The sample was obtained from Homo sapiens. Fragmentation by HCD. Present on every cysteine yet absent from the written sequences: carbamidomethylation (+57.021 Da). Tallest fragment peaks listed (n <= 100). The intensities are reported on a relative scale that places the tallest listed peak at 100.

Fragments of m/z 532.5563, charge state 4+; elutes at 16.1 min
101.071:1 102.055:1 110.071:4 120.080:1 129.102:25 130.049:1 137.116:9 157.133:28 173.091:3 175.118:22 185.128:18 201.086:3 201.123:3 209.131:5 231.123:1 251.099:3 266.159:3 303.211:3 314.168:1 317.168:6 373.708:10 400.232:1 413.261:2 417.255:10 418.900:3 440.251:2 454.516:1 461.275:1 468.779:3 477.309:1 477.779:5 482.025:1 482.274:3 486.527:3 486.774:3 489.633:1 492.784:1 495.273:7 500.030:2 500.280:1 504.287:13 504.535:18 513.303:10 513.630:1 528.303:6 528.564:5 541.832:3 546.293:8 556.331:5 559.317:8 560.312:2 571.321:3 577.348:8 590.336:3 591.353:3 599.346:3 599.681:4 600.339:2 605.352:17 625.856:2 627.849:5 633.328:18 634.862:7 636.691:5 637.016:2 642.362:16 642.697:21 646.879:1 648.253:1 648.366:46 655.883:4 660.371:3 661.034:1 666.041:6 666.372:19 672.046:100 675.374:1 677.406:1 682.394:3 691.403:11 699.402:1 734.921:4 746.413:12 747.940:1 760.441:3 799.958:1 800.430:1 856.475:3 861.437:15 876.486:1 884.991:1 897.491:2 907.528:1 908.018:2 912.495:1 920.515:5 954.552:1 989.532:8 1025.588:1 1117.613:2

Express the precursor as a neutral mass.
Neutral mass = 4 × (m/z − 1.00728) = 2126.196 Da.

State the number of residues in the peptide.
17 amino acid residues.

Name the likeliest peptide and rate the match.
* IAEFKRKHKKDISENKR 99%

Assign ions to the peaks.
immonium E = 102.055; immonium H = 110.071; immonium F = 120.080; a(2) = 157.133; internal-AE-CO = 173.091; y(1) = 175.118; b(2) = 185.128; internal-AE = 201.086; internal-IS = 201.123; y(3)++ = 209.131; internal-KH = 266.159; y(2) = 303.211; b(3) = 314.168; y(5)++ = 317.168; y(6)++ = 373.708; y(3)-NH3 = 400.232; y(3) = 417.255; y(10)+++ = 418.900; b(11)+++ = 461.275; y(15)++++ = 486.527; y(15)++++ M+1 = 486.774; y(8)++ = 495.273; y(16)++++ = 504.287; y(16)++++ M+1 = 504.535; y(12)+++ = 513.630; prec-NH3++++ = 528.303; y(4) = 546.293; y(13)+++ = 556.331; y(9)++ = 559.317; b(5)-H2O = 571.321; y(14)+++ = 605.352; y(10)++ = 627.849; y(5) = 633.328; y(15)+++ = 648.366; y(16)+++ = 672.046; b(11)-H2O++ = 682.394; b(11)++ = 691.403; y(6) = 746.413; b(12)++ = 747.940; y(7) = 861.437; y(14)++ = 907.528; y(8) = 989.532